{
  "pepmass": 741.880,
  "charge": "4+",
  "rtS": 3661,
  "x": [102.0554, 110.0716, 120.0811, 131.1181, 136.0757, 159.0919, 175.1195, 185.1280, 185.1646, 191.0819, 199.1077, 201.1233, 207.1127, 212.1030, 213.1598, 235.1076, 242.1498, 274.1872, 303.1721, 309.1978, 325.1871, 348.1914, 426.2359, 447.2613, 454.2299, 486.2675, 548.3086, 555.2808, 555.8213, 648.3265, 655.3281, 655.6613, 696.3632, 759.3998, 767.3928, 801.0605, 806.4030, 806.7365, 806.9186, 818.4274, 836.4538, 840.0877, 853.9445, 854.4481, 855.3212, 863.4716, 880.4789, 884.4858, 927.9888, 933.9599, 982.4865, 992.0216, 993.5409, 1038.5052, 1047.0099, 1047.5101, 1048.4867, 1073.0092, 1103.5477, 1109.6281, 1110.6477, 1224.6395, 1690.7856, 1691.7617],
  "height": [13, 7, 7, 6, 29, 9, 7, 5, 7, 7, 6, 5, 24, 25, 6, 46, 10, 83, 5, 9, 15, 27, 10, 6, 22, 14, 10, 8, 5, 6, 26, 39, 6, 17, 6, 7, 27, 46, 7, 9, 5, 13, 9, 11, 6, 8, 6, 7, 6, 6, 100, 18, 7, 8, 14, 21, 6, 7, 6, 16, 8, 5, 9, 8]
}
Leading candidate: YAIVTPNIEPC[Carbamidomethyl]ASQSSHPKGELVPDVR, very strong
Elemental formula: C129H206N36O42S; Explained intensity: 79%; Measured neutral mass: 2963.491 Da
Matched peaks: 175.1195: y1 +R | 274.1872: y2 +V | 486.2675: y4 +PD | 884.4858: y8 | 1109.6281: y10 +PK | 818.4274: y15++ | 853.9445: y16++ +A | 933.9599: y17++ +C[Carbamidomethyl] | 982.4865: y18++ +P | 655.3281: y18+++ | 1047.0099: y19++ +E | 1103.5477: y20++ +I | 806.4030: y22+++ +PN | 840.0877: y23+++ +T | 235.1076: b2 +YA | 348.1914: b3 +I | 447.2613: b4 +V | 548.3086: b5 +T | 759.3998: b7 +PN | 1038.5052: y19-NH3++ | 207.1127: a2 | 185.1280: AI internal | 185.1646: IV-CO internal | 199.1077: TP internal | 201.1233: VT internal | 212.1030: PN internal | 213.1598: IV internal | 325.1871: PNI internal | 426.2359: TPNI internal | 454.2299: PNIE internal | 102.0554: E immonium | 110.0716: H immonium | 136.0757: Y immonium | 655.6613: y18+++ iso1 | 806.7365: y22+++ iso1 | 854.4481: y16++ iso1 | 1047.5101: y19++ iso1

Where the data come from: The sample is from Homo sapiens. Sample details: extract: whole proteome; method: triplex SILAC (light/medium/heavy), basic reversed-phase fractionation, Q Exactive; silac mix: light DMSO, medium lenalidomide 1 uM, heavy lenalidomide 10 uM; fraction: 07. Fragment ions were generated by HCD.